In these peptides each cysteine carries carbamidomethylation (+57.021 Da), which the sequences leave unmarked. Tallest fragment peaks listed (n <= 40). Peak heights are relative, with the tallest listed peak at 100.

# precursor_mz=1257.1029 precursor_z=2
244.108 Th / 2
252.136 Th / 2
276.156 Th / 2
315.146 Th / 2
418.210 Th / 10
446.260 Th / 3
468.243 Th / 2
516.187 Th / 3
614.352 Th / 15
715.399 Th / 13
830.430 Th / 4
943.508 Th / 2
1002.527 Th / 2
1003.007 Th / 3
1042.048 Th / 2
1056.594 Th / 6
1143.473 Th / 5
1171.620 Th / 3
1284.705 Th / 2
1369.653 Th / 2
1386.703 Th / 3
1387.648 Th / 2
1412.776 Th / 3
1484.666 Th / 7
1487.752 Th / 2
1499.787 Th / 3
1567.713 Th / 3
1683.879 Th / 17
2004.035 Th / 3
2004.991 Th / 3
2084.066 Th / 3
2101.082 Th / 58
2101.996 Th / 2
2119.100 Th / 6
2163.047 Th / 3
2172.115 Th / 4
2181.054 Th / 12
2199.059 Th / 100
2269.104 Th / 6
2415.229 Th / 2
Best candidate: GWAPPGPS(ph)PSSGALDLLDTPAGLEK
Match confidence: 98%
Mods: phosphorylation on S8; Molecular formula: C109H170N27O39P; Calculated mass: 2512.1887 Da; Mass error: +1.0 ppm; Explained intensity: 84%; Cleavages seen: 15 of 24; From protein: Zinc finger MYM-type protein 3 (ZMYM3, Q14202); Protein positions: 44-68; Taxon: Homo sapiens
Ion assignments:
244.11 → b2+
252.14 → internal PPG
276.16 → y2+
315.15 → b3+
446.26 → y4+
468.24 → internal PAGLE
516.19 → internal PPGPS(ph)
614.35 → y6+
715.40 → y7+
830.43 → y8+
943.51 → y9+
1002.53 → y21-H3PO4++
1056.59 → y10+
1171.62 → y11+
1284.71 → y12+
1412.78 → y14+
1499.79 → y15+
1683.88 → y17+
2004.04 → y21-H3PO4+
2101.08 → y22-H3PO4+
2102.00 → y21+
2172.12 → y23-H3PO4+
2181.05 → y22-H2O+
2199.06 → y22+
2269.10 → b24-H3PO4+

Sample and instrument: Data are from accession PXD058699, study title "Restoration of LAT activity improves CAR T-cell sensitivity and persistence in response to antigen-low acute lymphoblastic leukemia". Taxonomy: Homo sapiens. Cleaved with trypsin. For these measurements the instrument was Q Exactive HF-X. Processing: isotope clusters collapsed and converted to charge 1; other peaks left as measured.